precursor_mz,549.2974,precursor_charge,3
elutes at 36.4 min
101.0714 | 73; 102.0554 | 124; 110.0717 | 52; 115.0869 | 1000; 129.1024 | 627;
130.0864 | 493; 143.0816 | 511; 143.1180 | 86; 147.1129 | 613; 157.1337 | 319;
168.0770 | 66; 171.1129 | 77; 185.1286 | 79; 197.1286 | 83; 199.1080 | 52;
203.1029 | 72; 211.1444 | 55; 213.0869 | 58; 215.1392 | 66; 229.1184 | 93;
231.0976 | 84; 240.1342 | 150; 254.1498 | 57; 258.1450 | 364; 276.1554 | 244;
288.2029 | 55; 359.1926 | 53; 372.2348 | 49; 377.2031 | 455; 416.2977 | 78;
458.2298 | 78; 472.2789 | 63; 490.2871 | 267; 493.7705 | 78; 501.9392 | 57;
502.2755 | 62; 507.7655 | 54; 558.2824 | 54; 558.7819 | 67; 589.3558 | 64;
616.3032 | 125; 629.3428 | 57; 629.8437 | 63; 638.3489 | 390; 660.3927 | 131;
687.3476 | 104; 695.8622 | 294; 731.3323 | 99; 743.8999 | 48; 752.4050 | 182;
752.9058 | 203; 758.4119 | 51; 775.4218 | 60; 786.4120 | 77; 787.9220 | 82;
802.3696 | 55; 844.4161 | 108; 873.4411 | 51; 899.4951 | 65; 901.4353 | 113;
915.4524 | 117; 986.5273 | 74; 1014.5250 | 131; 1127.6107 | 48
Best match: AALDSRKEDAVLTEK
Match probability: 0.99
PTMs: none | Monoisotopic mass: 1644.8683 Da | Organism: Mus musculus | Observed mass: 1644.870 Da | Residues the ladder does not order: S5-E8
Ion assignments:
102.0554,imm(E)
115.0869,a2
129.1024,y1-H2O
130.0864,y1-NH3
143.0816,b2
143.1180,internal-AV-CO
147.1129,y1
157.1337,internal-AL-CO
171.1129,internal-AV
185.1286,internal-AL
197.1286,internal-LT-H2O
203.1029,internal-TE-CO
213.0869,internal-TE-H2O
215.1392,internal-LT
229.1184,internal-LD
231.0976,internal-TE
258.1450,y2-H2O
276.1554,y2
359.1926,y3-H2O
372.2348,internal-SRK
377.2031,y3
472.2789,y4-H2O
490.2871,y4
501.9392,y13^3
502.2755,y13^3 isotope
589.3558,y5
629.3428,y11-H2O^2
629.8437,y11-H2O^2 isotope
638.3489,y11^2
660.3927,y6
687.3476,y12-NH3^2
695.8622,y12^2
752.4050,y13^2
752.9058,y13^2 isotope
775.4218,y7
787.9220,y14^2

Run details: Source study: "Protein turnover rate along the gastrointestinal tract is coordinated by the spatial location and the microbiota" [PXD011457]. Sample from Mus musculus. Sample conditions: fraction: SAX fraction pH 11. The proteins underwent trypsin digestion. Fragmentation used: HCD.